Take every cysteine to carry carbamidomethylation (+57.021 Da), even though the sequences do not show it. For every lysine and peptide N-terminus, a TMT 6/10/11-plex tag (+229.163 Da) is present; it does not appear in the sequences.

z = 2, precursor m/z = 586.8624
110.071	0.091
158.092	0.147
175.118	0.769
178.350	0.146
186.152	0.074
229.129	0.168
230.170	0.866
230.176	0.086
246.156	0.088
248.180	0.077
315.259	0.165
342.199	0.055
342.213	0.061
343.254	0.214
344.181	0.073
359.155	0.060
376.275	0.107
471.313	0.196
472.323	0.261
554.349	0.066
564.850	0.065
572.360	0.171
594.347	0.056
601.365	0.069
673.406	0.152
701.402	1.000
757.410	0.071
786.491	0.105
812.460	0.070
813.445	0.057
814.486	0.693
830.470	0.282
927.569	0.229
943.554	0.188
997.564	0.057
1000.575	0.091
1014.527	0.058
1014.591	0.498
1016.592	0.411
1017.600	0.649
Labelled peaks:
mz,ion
175.118,y1 +R
246.156,y2 +A
472.323,y4 +LL
601.365,y5 +E
830.470,y7 +QT
343.254,b1 +L
471.313,b2 +Q
572.360,b3 +T
701.402,b4 +E
814.486,b5 +L
927.569,b6 +L
158.092,y1-NH3
229.129,y2-NH3
342.213,y3-NH3
812.460,y7-H2O
813.445,y7-NH3
554.349,b3-H2O
315.259,a1
673.406,a4
786.491,a5
344.181,TEL internal
359.155,QTE internal
230.170,intact tag
Putative IDs:
1) LQTELLAR [firm]
Precursor error: -2.1 ppm; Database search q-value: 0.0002; From protein: D-aspartate oxidase (DDO, Q99489); Location: 286-293

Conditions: The study covers Homo sapiens and Mus musculus. Conditions of this sample: material: patient-derived xenograft tumor; clinical group: ER-positive breast cancer; fraction: 04. The protease used was trypsin. Instrument used: LTQ Orbitrap. Fragmentation used: HCD.